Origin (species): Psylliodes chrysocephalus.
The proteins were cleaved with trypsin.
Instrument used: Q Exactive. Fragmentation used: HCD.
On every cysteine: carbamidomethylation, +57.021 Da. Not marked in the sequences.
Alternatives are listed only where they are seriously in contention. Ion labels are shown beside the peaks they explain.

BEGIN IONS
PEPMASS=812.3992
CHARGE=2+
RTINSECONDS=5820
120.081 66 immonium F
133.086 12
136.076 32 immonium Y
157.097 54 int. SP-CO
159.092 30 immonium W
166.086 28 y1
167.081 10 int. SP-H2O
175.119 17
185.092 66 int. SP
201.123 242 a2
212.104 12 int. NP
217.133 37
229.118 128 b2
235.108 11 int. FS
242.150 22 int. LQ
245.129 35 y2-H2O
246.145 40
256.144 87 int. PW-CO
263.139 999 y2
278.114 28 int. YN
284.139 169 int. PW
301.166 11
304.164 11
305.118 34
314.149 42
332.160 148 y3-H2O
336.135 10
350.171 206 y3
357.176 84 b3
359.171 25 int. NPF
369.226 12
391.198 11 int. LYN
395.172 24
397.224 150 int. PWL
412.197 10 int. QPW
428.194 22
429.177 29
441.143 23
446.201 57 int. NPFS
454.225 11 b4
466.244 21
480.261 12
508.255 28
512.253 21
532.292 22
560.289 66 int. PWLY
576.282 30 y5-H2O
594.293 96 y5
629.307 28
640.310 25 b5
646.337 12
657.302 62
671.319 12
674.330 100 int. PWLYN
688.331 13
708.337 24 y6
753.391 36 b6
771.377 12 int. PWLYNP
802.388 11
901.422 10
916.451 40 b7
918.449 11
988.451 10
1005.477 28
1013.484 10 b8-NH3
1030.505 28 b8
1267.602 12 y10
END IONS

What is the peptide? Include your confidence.
DLQPWLYNPFSPF
Probability: 99%

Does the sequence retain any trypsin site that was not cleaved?
None.